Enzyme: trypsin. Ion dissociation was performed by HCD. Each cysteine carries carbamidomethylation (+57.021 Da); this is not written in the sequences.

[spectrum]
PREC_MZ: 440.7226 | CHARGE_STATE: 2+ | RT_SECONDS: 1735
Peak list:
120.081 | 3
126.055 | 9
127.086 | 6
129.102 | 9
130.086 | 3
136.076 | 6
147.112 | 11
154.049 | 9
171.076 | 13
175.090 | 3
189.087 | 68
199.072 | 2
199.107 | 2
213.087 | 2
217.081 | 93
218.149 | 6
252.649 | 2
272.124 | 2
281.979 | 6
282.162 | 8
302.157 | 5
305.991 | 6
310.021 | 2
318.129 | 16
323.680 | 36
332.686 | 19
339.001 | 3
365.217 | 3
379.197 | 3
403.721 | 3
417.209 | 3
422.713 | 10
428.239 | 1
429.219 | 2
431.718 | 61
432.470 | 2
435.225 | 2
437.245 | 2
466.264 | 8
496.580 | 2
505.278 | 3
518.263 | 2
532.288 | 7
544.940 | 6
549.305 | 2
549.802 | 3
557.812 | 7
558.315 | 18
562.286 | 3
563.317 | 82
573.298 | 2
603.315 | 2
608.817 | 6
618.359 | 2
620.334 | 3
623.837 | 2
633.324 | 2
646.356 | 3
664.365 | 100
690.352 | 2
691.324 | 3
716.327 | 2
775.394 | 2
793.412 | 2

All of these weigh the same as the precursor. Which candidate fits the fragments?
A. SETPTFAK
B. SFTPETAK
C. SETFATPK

A
Matched fragment ions of the b and y series: 11 for A, 4 for B and 8 for C.

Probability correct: 99%
Ions assigned: 120.081 imm(F); 129.102 y1-H2O; 130.086 y1-NH3; 147.112 y1; 189.087 a2; 199.072 b2-H2O; 199.107 int(TP); 217.081 b2; 218.149 y2; 282.162 y5++; 318.129 b3; 323.680 y6-H2O++; 332.686 y6++; 365.217 y3; 417.209 int(PTFA); 431.718 precursor-H2O++; 466.264 y4; 563.317 y5; 646.356 y6-H2O; 664.365 y6; 716.327 b7-H2O; 775.394 y7-H2O; 793.412 y7